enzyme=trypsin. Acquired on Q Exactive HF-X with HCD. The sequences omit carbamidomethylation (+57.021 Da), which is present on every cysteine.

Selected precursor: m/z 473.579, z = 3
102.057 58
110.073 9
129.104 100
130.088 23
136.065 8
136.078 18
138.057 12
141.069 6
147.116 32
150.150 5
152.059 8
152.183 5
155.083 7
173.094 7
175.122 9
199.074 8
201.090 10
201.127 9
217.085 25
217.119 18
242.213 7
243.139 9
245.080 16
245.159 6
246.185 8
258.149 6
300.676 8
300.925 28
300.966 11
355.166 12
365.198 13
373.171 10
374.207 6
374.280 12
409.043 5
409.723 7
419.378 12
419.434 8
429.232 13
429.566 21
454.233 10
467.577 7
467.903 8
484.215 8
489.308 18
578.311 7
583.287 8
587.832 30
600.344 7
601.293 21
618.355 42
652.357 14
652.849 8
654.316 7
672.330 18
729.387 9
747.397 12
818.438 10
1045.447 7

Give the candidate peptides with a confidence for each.
DEKVEAEEDKVK 0.99

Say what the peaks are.
102.057 imm E
129.104 y1-H2O+
130.088 y1-NH3+
147.116 y1+
173.094 internal EA-CO
201.090 internal EA
217.085 a2+
245.080 b2+
245.159 y4++
246.185 y2+
258.149 internal EK
300.676 y5-H2O++
355.166 b3-H2O+
365.198 y6-H2O++
374.207 y6++
374.280 y3+
409.723 y7++
454.233 b4-H2O+
467.577 p-H2O+++
467.903 p-NH3+++
489.308 y4+
583.287 b5-H2O+
587.832 y10++
600.344 y5-H2O+
601.293 b5+
618.355 y5+
652.357 y11++
654.316 b6-H2O+
672.330 b6+
729.387 y6-H2O+
747.397 y6+
818.438 y7+
1045.447 b9+